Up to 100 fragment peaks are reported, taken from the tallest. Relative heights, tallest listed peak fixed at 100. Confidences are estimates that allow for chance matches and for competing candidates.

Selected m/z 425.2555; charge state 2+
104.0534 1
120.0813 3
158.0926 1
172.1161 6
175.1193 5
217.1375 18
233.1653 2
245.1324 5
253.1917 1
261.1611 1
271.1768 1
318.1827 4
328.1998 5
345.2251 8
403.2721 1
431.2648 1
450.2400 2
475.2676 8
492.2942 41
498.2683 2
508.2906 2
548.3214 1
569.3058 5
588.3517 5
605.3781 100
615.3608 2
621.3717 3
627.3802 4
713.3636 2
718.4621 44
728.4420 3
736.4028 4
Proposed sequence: MLLFGLR, 98%
Formula: C40H68N10O8S
Monoisotopic mass: 848.4942 Da
Share of listed intensity explained: 87%
Stretches of unproven order: G5-L6
Annotated peaks:
605.3781  y5
718.4621  y6
492.2942  y4
217.1375  a2
475.2676  y4-NH3
345.2251  y3
175.1193  y1
245.1324  b2
328.1998  y3-NH3
588.3517  y5-NH3
318.1827  int. LFG
120.0813  immonium F
233.1653  int. LF-CO
104.0534  immonium M
431.2648  int. LLFG
271.1768  y2-NH3
158.0926  y1-NH3
261.1611  int. LF

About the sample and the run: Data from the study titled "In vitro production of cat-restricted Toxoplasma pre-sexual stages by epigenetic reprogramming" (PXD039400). Organisms in this study: Homo sapiens and Toxoplasma gondii RH. Sample conditions: strain: RH AP2XII-1 mAID / AP2XI-2 mAID; material: infected human foreskin fibroblast cells; genotype: AP2XII-1 and AP2XI-2 conditional double knockdown (auxin-inducible degron); treatment: indole-3-acetic acid (AP2 depletion); time: 48 h; medium: DMEM with 10% fetal bovine serum. Enzyme used for proteolysis: trypsin. Source instrument: Q Exactive HF.